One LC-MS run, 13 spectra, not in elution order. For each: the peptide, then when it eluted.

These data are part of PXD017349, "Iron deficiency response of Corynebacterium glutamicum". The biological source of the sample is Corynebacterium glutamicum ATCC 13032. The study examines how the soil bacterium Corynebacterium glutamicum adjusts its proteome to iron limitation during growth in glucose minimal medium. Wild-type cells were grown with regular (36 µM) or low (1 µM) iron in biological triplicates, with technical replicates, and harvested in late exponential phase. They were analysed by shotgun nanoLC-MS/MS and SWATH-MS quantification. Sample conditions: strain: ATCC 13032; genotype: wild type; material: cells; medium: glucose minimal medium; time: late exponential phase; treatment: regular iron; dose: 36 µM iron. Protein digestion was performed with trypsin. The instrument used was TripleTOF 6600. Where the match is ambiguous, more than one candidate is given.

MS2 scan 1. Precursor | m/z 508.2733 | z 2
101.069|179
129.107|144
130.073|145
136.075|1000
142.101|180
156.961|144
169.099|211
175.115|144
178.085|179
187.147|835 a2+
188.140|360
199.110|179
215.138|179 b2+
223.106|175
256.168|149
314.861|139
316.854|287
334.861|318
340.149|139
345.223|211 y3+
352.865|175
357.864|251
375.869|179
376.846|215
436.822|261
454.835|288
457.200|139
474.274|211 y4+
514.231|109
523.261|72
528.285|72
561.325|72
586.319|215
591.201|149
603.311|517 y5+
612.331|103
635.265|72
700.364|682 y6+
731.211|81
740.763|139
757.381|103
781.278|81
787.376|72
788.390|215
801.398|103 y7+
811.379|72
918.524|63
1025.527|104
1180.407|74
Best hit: TLTPEEVAR, probability 0.99
RT: 28.0 min

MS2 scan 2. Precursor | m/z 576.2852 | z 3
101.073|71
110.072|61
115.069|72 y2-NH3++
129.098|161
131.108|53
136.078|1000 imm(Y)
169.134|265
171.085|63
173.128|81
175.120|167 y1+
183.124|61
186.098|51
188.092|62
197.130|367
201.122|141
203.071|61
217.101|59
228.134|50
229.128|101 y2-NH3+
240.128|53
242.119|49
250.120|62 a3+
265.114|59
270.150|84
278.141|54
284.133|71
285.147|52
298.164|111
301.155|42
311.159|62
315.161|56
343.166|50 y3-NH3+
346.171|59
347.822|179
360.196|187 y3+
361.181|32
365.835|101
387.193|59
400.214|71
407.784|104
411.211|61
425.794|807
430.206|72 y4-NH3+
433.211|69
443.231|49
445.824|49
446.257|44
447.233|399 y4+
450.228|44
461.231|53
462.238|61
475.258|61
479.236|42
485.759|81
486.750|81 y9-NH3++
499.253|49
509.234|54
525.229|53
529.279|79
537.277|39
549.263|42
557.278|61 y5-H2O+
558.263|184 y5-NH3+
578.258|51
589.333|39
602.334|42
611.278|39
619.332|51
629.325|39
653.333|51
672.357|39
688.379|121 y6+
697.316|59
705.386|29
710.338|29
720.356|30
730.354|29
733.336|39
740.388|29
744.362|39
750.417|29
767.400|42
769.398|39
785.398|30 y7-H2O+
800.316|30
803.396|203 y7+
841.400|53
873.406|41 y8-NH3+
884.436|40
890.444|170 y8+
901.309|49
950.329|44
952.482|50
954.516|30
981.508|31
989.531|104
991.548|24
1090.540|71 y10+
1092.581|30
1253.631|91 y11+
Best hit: GGYPVYTVSDLQSNAR, probability 0.99
RT: 55.1 min

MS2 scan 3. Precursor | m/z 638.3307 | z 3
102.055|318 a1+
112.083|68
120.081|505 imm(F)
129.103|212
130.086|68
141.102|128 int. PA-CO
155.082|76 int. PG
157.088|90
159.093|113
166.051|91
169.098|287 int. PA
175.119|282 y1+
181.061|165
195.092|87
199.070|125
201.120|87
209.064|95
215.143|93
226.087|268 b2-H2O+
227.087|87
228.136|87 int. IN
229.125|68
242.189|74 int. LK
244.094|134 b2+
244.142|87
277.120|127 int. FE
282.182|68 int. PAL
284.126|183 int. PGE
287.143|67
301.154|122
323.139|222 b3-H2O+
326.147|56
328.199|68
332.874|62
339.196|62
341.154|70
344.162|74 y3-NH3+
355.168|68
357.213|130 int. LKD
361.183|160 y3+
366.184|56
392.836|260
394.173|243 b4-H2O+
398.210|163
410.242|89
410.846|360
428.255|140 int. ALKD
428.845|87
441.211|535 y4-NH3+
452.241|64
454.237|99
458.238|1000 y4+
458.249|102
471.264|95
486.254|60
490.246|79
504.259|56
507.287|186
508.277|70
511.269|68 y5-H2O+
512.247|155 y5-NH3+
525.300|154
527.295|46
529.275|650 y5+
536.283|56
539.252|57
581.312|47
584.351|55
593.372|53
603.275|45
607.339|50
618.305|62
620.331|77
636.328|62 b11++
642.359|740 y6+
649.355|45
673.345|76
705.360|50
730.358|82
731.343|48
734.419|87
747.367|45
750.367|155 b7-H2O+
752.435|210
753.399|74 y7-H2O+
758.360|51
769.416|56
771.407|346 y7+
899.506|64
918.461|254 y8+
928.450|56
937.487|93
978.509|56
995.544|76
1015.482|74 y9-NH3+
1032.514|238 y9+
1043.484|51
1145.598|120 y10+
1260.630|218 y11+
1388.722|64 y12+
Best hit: ENPALKDINFEIAPGER, probability 0.99
RT: 66.0 min

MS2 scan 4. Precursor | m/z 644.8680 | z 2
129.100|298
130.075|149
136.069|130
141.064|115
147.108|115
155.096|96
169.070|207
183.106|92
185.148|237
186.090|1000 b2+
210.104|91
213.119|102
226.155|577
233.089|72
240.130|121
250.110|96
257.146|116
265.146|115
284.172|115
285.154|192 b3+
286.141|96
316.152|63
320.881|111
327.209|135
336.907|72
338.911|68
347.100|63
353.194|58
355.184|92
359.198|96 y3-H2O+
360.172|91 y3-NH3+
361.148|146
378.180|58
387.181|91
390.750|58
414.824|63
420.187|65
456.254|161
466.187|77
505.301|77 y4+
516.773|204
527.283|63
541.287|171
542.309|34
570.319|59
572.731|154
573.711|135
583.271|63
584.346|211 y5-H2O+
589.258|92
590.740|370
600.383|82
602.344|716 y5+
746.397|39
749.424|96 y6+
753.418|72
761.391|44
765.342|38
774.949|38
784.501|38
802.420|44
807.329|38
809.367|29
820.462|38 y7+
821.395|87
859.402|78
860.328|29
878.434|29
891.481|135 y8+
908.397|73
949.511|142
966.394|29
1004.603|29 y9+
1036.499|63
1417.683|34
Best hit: GQVIAAFPKTEK, probability 0.99
RT: 34.8 min

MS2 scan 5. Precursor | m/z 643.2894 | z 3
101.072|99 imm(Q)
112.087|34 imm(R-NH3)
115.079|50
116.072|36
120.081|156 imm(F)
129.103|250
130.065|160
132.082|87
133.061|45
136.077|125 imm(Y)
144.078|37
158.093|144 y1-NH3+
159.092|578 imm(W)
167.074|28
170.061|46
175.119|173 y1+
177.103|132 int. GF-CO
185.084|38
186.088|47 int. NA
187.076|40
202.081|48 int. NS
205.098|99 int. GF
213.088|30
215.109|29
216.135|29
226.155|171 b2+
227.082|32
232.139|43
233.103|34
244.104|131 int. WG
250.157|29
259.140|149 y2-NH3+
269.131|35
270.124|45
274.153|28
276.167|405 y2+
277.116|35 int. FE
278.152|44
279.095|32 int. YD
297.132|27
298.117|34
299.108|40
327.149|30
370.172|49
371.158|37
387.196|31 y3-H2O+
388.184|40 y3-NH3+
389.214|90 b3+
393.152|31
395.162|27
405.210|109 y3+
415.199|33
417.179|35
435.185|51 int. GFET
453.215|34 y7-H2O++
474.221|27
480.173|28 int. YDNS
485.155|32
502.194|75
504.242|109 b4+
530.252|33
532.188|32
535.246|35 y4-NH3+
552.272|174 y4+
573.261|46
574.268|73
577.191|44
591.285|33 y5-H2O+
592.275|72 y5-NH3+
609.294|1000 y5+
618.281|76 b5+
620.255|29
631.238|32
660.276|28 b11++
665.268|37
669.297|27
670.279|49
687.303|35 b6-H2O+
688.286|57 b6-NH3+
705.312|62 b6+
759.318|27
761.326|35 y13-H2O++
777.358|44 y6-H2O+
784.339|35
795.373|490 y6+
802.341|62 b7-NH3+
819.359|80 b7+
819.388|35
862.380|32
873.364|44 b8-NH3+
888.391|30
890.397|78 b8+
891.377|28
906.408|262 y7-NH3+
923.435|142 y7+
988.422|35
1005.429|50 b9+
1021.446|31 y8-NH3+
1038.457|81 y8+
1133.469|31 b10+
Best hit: PKYDNSNADQWGFETR, probability 0.98
RT: 44.0 min

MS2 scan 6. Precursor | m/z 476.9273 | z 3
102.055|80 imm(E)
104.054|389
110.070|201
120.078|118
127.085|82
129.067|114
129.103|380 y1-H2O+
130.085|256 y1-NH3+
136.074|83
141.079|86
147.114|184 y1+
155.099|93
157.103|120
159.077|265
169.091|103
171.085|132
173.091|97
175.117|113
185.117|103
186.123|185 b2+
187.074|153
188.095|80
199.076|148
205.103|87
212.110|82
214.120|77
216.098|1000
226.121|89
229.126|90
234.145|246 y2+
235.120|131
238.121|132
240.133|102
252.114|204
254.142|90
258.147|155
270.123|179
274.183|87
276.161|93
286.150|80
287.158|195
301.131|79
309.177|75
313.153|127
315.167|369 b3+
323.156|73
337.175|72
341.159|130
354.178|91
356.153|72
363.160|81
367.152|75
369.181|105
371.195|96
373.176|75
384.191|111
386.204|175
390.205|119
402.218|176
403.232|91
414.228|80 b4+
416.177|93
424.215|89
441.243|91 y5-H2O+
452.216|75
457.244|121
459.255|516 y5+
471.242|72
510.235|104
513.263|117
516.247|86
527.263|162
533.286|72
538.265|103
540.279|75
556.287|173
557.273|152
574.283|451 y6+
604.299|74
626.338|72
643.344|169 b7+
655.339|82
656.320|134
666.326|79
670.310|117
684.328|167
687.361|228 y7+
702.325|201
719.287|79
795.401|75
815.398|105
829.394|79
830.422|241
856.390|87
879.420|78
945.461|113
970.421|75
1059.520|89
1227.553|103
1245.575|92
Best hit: GKEVAASVIDGPASK, probability 0.99
RT: 26.9 min

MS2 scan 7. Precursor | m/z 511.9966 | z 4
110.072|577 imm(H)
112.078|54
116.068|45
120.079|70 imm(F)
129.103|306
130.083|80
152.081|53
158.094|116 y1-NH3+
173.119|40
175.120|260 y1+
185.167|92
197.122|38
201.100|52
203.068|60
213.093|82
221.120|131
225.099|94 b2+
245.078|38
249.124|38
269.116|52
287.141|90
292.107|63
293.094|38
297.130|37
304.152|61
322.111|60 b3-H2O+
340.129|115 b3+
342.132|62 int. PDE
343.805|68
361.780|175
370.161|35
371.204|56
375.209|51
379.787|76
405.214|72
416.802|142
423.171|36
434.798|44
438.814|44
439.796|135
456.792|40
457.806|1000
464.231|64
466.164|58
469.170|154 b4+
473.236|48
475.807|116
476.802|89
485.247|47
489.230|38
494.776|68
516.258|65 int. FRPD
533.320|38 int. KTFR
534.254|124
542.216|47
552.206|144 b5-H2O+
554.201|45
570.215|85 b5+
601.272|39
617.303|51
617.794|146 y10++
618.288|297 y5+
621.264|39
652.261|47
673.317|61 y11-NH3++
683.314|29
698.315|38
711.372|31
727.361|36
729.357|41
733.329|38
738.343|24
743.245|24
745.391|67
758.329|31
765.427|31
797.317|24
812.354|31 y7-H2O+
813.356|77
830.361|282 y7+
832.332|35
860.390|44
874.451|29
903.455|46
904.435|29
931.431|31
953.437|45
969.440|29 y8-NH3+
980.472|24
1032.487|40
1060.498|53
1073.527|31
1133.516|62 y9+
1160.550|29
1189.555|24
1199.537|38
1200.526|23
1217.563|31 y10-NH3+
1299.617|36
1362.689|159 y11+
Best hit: HSDETIKTFRPDENAER, probability 0.99
RT: 22.4 min

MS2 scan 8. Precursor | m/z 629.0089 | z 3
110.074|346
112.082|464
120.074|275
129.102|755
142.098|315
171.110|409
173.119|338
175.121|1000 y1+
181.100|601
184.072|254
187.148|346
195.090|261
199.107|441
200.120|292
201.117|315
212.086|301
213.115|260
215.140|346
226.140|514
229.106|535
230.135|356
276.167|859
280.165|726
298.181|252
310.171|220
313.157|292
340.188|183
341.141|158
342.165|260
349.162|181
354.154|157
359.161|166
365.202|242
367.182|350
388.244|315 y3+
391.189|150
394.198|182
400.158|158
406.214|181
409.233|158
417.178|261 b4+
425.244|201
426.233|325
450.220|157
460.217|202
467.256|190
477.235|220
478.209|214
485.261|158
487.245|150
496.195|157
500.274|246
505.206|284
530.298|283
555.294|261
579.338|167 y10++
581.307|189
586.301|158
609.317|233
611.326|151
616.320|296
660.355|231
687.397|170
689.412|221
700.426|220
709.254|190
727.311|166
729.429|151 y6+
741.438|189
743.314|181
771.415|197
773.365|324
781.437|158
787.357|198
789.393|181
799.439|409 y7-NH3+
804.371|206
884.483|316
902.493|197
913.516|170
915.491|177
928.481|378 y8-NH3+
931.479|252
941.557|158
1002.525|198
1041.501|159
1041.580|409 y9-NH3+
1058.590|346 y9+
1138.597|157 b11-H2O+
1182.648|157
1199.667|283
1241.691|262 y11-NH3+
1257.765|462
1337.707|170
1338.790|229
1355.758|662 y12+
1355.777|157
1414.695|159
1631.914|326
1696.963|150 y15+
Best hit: TSNNLPTVLESIVEGRR, probability 0.99
RT: 80.4 min

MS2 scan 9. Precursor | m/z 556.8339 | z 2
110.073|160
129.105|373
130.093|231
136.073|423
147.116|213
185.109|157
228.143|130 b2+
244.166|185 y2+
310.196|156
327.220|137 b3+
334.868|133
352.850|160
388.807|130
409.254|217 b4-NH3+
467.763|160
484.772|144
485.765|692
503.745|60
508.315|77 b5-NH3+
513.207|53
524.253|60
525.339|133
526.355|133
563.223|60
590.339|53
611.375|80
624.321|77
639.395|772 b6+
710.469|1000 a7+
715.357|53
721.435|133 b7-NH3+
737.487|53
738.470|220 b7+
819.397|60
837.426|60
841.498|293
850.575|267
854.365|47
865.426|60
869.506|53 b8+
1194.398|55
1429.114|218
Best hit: ARVVVNVMPK, probability 0.99
RT: 33.7 min

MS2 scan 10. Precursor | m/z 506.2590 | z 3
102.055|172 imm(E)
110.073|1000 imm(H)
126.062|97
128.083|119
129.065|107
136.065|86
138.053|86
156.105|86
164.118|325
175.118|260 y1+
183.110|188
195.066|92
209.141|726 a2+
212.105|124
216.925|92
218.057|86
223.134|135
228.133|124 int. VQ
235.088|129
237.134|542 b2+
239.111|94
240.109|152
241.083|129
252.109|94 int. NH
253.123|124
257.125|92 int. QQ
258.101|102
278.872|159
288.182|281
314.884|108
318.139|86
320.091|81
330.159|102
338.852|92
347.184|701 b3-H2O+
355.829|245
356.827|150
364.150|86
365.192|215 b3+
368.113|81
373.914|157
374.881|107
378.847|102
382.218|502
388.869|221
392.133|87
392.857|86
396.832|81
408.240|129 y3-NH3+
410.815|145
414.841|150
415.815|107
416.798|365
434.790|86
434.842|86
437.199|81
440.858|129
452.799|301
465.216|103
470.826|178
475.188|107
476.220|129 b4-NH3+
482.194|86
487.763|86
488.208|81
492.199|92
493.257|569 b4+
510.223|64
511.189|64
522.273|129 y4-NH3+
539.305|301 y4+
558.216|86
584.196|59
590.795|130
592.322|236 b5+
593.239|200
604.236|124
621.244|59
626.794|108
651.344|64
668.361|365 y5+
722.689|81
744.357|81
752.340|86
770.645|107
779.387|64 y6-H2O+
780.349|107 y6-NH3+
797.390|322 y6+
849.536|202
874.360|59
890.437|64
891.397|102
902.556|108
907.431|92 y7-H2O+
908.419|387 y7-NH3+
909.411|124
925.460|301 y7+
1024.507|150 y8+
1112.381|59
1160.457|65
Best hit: HVQQVQEENHLR, probability 0.99
RT: 12.5 min

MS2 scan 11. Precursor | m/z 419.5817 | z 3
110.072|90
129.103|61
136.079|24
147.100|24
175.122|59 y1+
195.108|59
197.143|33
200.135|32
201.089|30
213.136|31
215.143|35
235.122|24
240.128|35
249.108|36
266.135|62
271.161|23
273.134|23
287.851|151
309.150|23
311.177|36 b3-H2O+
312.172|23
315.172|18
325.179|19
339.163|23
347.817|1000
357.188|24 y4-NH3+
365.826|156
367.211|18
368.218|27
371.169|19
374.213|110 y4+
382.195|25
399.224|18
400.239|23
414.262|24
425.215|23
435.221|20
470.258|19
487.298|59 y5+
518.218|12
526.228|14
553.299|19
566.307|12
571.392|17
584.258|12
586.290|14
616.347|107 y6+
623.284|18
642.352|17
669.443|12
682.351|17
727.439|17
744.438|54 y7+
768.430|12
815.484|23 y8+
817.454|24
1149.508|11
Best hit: KAELAKELGAAR, probability 0.99
RT: 21.4 min

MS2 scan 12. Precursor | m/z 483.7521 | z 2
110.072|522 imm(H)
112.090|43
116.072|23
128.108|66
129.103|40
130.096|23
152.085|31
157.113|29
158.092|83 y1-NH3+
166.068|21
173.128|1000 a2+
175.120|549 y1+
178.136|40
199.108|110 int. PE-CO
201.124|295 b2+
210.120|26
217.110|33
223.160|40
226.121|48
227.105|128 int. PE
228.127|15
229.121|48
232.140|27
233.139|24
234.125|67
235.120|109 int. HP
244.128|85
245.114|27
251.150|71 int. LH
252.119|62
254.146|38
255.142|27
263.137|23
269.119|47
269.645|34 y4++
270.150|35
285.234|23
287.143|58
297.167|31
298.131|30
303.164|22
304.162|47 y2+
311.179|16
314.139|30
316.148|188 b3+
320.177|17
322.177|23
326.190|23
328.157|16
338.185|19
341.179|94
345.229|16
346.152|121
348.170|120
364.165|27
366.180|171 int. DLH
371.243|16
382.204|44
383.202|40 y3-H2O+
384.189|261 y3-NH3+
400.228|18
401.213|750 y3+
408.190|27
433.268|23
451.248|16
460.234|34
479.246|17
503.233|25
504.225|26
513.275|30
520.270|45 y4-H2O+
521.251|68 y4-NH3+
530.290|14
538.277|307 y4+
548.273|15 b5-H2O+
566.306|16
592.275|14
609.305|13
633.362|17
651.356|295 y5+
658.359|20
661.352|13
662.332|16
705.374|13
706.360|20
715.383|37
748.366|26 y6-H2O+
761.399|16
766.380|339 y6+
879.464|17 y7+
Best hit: SLDLHPER, probability 0.99
RT: 22.4 min

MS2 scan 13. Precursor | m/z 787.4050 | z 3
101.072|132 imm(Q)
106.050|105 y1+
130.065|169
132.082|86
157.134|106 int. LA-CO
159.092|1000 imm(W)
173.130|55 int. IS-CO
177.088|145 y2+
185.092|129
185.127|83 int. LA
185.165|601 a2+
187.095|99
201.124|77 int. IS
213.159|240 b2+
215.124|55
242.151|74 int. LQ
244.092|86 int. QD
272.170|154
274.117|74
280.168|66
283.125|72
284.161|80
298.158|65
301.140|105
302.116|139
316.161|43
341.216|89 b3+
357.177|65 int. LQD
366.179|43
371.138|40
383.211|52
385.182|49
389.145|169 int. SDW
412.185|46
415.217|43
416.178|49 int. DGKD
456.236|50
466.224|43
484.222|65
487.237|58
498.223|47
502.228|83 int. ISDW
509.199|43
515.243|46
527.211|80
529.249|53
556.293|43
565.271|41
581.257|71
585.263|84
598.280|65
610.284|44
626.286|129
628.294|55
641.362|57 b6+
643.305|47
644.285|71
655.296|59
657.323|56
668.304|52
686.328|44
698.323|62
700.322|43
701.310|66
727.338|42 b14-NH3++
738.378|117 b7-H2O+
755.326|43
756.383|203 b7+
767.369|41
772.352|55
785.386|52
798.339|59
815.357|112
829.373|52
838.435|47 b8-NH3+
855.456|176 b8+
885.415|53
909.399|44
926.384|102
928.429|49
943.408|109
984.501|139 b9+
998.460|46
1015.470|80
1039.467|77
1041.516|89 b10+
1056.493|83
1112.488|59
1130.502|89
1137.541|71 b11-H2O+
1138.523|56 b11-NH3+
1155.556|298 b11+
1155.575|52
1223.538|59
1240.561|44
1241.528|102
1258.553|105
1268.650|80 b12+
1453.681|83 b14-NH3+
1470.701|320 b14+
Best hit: VLQDGKDVEGNISDWITTVLAS, probability 0.99
RT: 93.8 min